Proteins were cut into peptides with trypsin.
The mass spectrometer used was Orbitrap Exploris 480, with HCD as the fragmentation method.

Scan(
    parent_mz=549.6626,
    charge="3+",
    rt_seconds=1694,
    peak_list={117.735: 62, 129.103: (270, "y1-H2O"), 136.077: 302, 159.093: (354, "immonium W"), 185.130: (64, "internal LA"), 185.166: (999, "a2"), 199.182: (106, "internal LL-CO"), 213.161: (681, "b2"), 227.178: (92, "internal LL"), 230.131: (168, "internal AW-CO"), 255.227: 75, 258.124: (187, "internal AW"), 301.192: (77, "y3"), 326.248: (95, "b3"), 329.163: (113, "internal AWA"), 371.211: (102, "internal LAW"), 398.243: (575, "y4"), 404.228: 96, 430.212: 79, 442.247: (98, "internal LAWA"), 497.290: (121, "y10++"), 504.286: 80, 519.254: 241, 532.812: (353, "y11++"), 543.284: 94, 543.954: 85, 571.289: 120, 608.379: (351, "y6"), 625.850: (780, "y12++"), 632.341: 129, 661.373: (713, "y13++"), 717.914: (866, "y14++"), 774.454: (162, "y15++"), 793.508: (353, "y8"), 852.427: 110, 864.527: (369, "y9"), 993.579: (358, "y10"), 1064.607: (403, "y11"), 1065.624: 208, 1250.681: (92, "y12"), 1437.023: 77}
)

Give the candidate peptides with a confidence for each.
VLLAWAEAGKPIPGPK, 0.99

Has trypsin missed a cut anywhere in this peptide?
No, none.

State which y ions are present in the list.
y3, y4, y6, y8, y9, y10, y11, y12, y13, y14 and y15.

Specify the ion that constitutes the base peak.
You are looking at a2 at m/z 185.166, which corresponds to the first 2 residues (VL), charge 1+, minus CO.